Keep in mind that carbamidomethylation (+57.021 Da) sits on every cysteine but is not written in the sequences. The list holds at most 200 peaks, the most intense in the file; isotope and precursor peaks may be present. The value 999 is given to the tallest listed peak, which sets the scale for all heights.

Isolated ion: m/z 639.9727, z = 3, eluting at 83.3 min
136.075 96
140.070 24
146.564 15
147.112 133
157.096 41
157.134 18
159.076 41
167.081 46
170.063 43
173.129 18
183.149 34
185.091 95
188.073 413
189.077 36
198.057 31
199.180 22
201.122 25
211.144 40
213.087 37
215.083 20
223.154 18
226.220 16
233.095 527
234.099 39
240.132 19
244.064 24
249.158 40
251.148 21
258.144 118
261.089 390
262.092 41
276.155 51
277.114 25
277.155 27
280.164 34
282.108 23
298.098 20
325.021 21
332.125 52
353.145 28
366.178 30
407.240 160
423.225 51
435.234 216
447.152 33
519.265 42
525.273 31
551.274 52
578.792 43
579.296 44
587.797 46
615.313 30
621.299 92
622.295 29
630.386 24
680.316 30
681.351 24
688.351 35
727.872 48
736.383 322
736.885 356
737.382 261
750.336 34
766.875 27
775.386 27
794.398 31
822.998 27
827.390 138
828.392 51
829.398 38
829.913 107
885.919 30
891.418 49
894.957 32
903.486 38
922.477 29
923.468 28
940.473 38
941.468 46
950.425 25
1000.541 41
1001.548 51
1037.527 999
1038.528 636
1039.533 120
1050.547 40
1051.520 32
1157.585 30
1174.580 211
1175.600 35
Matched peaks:
147.112: y1
157.096: internal PS-CO
167.081: internal PS-H2O
173.129: internal SL-CO
183.149: internal PL-CO
185.091: internal PS
201.122: internal SL
211.144: internal PL
213.087: internal DP
223.154: internal LH-CO
233.095: a2
234.099: a2 iso1
251.148: internal LH
258.144: y2-H2O
261.089: b2
262.092: b2 iso1
276.155: y2
332.125: b3
423.225: y3
435.234: internal PSLH
447.152: b4
519.265: y8²⁺
551.274: y4
578.792: y9-H2O²⁺
579.296: y9-H2O²⁺ iso1
587.797: y9²⁺
615.313: internal PLFEQ
680.316: y5
727.872: y12-NH3²⁺
736.383: y12²⁺
736.885: y12²⁺ iso1
737.382: y12²⁺ iso2
827.390: y6
828.392: y6 iso1
829.398: y6 iso2
922.477: y7-H2O
940.473: y7
1037.527: y8
1038.528: y8 iso1
1039.533: y8 iso2
1174.580: y9
Rank 1: MEADPSLHPLFEQFEK [0.99]
Modifications: none
Elemental formula: C87H128N20O27S
Monoisotopic mass: 1916.8978 Da
Precursor error: -0.8 ppm
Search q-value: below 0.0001
Source protein: 26S proteasome regulatory subunit RPN9 (RPN9, Q04062)
Taxon: Saccharomyces cerevisiae
Neutral mass: 1916.896 Da

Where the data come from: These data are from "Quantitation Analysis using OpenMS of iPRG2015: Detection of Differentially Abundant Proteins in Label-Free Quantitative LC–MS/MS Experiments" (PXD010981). The sample originates from Saccharomyces cerevisiae. Benchmark study testing how statistical analysis affects the detection of differentially abundant proteins in label-free LC-MS/MS. Four samples with a constant yeast tryptic digest background were spiked with six proteins at different known amounts, and each sample was analysed in three acquisitions. This project holds the OpenMS analysis exported to mzTab. Sample conditions: strain: S288c (ATCC 204508); material: tryptic digest of whole cells with spiked-in protein digests; spike-in mixture: sample 1. Digestion enzyme: trypsin. MS2 spectra: HCD, acquired on Q Exactive.